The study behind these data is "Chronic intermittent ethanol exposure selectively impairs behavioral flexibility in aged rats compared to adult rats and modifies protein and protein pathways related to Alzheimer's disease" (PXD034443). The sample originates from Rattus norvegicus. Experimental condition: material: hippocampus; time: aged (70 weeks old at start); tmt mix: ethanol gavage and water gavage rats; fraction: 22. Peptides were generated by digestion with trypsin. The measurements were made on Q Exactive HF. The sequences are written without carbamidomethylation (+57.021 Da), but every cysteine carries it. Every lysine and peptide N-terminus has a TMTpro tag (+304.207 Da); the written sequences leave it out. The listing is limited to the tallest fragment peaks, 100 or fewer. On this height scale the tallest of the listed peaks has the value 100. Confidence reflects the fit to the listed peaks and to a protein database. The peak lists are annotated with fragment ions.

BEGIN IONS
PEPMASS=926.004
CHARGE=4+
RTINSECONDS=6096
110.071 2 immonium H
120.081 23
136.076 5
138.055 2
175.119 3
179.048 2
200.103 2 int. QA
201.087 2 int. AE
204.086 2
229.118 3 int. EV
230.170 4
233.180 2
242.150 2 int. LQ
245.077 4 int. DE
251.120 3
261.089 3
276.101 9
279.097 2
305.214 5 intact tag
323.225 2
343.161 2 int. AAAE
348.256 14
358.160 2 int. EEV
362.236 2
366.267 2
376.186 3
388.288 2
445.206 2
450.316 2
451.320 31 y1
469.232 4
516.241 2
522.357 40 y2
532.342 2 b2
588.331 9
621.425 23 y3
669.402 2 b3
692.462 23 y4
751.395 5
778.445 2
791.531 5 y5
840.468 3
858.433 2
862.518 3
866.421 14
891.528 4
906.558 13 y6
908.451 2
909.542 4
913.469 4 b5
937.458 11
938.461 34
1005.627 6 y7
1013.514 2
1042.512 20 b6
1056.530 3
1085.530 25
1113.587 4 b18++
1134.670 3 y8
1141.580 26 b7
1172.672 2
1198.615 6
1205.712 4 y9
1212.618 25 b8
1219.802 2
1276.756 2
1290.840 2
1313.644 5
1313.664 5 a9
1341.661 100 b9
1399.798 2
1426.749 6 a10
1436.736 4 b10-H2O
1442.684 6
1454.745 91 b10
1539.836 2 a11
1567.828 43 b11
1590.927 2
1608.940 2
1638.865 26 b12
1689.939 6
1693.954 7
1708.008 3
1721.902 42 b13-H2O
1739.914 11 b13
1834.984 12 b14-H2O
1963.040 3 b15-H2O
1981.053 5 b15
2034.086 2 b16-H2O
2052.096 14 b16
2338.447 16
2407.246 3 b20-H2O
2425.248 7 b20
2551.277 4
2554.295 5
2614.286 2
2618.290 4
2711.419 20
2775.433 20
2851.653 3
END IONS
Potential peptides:
1. QVHDEEVAELLATLQASSQAAAEVDVAVAK [near certain, 99%]
Mods: only the fixed ones
Elemental formula: C148[13C]14H268N38[15N]4O55
Theoretical neutral mass: 3699.9816 Da
Share of listed intensity explained: 65%
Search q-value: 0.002
Observed mass: 3699.987 Da
Residues the ladder does not order: Q1-V2, D4-E5, L14-Q15, Q19-A20